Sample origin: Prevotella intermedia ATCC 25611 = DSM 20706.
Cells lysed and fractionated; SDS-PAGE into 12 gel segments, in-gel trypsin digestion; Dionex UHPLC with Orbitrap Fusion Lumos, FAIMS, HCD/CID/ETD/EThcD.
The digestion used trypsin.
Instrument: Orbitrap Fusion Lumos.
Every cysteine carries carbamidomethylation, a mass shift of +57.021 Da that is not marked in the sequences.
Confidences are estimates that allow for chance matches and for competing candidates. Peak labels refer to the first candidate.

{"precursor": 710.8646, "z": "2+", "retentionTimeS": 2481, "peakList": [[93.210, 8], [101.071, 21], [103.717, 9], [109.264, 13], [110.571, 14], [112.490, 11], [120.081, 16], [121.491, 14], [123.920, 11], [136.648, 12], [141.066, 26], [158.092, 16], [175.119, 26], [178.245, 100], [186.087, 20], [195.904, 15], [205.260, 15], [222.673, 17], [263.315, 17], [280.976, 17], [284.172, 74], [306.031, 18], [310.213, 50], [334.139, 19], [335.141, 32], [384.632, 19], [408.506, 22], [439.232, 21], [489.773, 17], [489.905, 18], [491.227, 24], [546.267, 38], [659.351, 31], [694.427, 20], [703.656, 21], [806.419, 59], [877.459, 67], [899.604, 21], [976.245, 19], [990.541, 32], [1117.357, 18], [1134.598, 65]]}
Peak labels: {"immonium Q": 101.071, "immonium F": 120.081, "b2-H2O": 141.066, "y2": 284.172, "y7++": 439.232, "y4": 546.267, "y5": 659.351, "y6": 806.419, "y7": 877.459, "y8": 990.541, "y10": 1134.598}
Candidate peptides:
* GTQGSLAFLFDHK (confidence 99%)
Mods: none | Error: -0.0 ppm | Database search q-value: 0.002 | Neutral mass: 1419.715 Da